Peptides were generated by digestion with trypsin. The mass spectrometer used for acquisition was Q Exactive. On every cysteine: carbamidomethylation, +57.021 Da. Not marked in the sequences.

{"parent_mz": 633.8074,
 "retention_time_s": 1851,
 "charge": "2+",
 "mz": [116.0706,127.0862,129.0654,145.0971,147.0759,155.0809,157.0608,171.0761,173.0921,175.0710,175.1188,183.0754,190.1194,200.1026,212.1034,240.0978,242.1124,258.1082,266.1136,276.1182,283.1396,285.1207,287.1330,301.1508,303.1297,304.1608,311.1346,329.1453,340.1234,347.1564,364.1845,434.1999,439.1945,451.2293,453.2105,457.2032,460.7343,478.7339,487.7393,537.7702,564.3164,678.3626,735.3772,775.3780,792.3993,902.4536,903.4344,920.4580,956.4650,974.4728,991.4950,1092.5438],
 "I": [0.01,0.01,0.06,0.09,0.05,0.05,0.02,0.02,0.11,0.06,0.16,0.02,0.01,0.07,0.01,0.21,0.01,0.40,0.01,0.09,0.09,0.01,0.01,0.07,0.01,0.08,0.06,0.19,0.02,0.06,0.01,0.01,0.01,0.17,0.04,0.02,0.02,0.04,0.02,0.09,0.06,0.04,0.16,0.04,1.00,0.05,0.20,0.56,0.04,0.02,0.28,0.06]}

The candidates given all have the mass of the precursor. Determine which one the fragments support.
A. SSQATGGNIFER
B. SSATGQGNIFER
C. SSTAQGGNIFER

C

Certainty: confident
Annotation: 145.0971 (int. TA-CO), 147.0759 (a2), 155.0809 (int. TA-H2O), 157.0608 (b2-H2O), 173.0921 (int. TA), 175.0710 (b2), 175.1188 (y1), 200.1026 (int. AQ), 258.1082 (b3-H2O), 276.1182 (b3), 283.1396 (int. TAQ-H2O), 287.1330 (y2-NH3), 301.1508 (int. TAQ), 304.1608 (y2), 329.1453 (b4-H2O), 347.1564 (b4), 434.1999 (y3-NH3), 451.2293 (y3), 457.2032 (b5-H2O), 460.7343 (y8++), 487.7393 (y9-NH3++), 537.7702 (y10-H2O++), 564.3164 (y4), 678.3626 (y5), 735.3772 (y6), 775.3780 (y7-NH3), 792.3993 (y7), 902.4536 (y8-H2O), 903.4344 (y8-NH3), 920.4580 (y8), 974.4728 (y9-NH3), 991.4950 (y9), 1092.5438 (y10)